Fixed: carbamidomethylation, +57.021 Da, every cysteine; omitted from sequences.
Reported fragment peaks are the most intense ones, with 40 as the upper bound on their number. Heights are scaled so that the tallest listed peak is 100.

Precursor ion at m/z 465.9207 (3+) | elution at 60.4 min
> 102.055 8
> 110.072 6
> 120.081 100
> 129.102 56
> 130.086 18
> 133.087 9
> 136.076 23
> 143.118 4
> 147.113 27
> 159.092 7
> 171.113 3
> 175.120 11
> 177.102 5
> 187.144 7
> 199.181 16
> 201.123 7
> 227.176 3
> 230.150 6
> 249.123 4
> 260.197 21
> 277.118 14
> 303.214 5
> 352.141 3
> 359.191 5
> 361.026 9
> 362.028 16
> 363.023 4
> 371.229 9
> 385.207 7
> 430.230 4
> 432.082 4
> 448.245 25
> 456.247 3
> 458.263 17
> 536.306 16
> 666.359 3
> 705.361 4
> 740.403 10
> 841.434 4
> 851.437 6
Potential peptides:
1. TKEVPTGFFEIK (confident)
Mass error: -3.1 ppm
Intensity explained: 63%
Measured neutral mass: 1394.740 Da
Stretches of unproven order: T1-K2, G7-F8, F9-E10
Annotation:
- E immonium, 102.055
- F immonium, 120.081
- y_1-H2O, 129.102
- y_1-NH3, 130.086
- y_1, 147.113
- b_2, 230.150
- internal FE-CO, 249.123
- y_2, 260.197
- internal FE, 277.118
- b_3, 359.191
- y_3-H2O, 371.229
- b_4, 458.263
- y_4, 536.306
- y_5-NH3, 666.359
- y_6, 740.403
- y_7, 841.434

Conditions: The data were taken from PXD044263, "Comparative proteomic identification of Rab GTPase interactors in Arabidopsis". Biological source: Arabidopsis thaliana. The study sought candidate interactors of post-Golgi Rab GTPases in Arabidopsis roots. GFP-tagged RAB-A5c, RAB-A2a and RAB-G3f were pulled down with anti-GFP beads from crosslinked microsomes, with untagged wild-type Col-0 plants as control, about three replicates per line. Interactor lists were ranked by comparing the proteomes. Conditions of this sample: strain: Col-0; material: roots; treatment: naphthyl acetic acid; dose: 5 µM; time: 3 days after treatment (17 days growth); medium: 0.3x Murashige and Skoog, 1% sucrose, liquid; extract: anti-GFP co-immunoprecipitation of crosslinked microsomes. Peptides were produced with trypsin as the protease. What were the spectra measured on? Q Exactive.